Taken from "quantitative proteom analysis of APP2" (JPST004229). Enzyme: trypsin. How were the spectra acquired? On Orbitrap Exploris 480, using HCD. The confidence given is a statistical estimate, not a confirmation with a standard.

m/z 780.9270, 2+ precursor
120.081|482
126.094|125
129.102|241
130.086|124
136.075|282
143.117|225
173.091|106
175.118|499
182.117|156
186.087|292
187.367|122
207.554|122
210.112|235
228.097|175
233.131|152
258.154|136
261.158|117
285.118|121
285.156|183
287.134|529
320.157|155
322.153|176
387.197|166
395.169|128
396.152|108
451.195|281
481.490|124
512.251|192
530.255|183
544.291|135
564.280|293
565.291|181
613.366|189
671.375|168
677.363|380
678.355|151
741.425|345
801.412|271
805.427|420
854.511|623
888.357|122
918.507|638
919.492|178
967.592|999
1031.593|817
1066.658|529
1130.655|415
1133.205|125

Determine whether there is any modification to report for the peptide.
Yes. To report: oxidation on M13.

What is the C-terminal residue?
Arginine [R].

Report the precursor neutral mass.
Applying (m/z − 1.00728) × 2 yields 1559.839 Da.

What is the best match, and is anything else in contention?
  GSTGQVLLQLLEM(ox)R (99%)

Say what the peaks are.
mz,ion
175.118,y1
228.097,b3-H2O
258.154,y2-CH4SO
285.118,b4-H2O
285.156,int GQV
287.134,int TGQ
322.153,y2
387.197,y3-CH4SO
451.195,y3
530.255,b6
564.280,y4
613.366,y5-CH4SO
677.363,y5
741.425,y6-CH4SO
805.427,y6
854.511,y7-CH4SO
918.507,y7
967.592,y8-CH4SO
1031.593,y8
1066.658,y9-CH4SO
1130.655,y9

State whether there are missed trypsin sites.
Zero.

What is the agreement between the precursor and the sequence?
A theoretical m/z of 780.9243 puts the error at +3.4 ppm.